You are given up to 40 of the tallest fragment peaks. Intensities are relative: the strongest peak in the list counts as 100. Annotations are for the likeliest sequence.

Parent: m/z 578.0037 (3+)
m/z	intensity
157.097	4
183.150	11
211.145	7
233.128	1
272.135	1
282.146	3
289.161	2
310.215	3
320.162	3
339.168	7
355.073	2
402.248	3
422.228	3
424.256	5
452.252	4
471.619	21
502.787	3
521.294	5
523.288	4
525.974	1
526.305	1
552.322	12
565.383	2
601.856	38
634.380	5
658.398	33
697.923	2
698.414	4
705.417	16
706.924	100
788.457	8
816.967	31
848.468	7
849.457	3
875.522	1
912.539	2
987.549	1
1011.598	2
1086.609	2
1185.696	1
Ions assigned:
706.924,y13++
601.856,y11++
658.398,y12++
816.967,y15++
471.619,y13+++
552.322,y10++
183.150,int(PL-CO)
788.457,y14++
848.468,y8
211.145,int(PL)
698.414,y13-NH3++
157.097,b2
320.162,b3
402.248,y4
502.787,y9++
310.215,int(PLV)
1086.609,y10-NH3
289.161,y3
565.383,int(PLVVR)
697.923,y13-H2O++
987.549,y9-NH3
526.305,b10-NH3++
272.135,y3-NH3
525.974,y14+++
Assignment: VGYPLVVRPSYVLGGR
Match probability: 99%
Modified residues: none
Molecular formula: C81H130N22O20
Intensity explained: 82%
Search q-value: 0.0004

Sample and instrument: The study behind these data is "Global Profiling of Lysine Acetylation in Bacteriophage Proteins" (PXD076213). SDS lysis with sonication, acetone precipitation, solubilisation in urea, RapiGest or deoxycholate, reduction and alkylation, trypsin digestion, C18 desalting, PTMScan acetyl-lysine immunoaffinity enrichment, LC-MS/MS on a Q Exactive HF. The peptides result from digestion with trypsin. MS2 spectra: HCD, acquired on Q Exactive HF.